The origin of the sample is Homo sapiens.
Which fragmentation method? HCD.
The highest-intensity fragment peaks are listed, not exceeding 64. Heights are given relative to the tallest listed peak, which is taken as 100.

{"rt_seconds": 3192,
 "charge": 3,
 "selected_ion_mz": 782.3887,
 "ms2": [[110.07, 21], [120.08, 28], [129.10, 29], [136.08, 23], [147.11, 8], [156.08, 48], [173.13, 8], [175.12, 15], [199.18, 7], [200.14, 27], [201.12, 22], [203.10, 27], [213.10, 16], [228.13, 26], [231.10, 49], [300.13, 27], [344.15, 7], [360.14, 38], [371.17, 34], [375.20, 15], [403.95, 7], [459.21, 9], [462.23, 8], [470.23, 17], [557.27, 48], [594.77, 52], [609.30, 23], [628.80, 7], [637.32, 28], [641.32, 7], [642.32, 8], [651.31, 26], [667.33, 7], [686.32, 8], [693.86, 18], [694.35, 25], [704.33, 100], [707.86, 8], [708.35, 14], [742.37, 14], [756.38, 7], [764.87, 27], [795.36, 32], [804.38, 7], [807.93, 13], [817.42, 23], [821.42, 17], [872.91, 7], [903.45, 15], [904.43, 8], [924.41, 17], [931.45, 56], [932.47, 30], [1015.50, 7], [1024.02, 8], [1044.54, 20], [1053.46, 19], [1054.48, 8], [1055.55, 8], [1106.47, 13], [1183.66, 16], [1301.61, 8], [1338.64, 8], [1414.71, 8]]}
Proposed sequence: TEEVKQDKDDIINIFSVASGH (near certain, 99%)
Modified residues: none | Theoretical neutral mass: 2344.1547 Da | Precursor mass error: -4.4 ppm | Bond coverage: 15 of 20 | Protein match: UDP-glucose:glycoprotein glucosyltransferase 1 (UGGT1, Q9NYU2) | Neutral mass: 2344.144 Da
Labelled peaks:
m/z 110.07: H immonium
m/z 120.08: F immonium
m/z 156.08: y1
m/z 200.14: int(IN-CO)
m/z 203.10: a2
m/z 213.10: y2
m/z 228.13: int(IN)
m/z 231.10: b2
m/z 300.13: y3
m/z 360.14: b3
m/z 371.17: y4
m/z 375.20: int(NIF)
m/z 459.21: b4
m/z 470.23: y5
m/z 557.27: y6
m/z 594.77: b10^2
m/z 642.32: b11-H2O^2
m/z 651.31: b11^2
m/z 686.32: y7-H2O
m/z 694.35: y13^2
m/z 704.33: y7
m/z 707.86: b12^2
m/z 764.87: b13^2
m/z 817.42: y8
m/z 821.42: b14^2
m/z 931.45: y9
m/z 1044.54: y10
m/z 1301.61: b11
m/z 1414.71: b12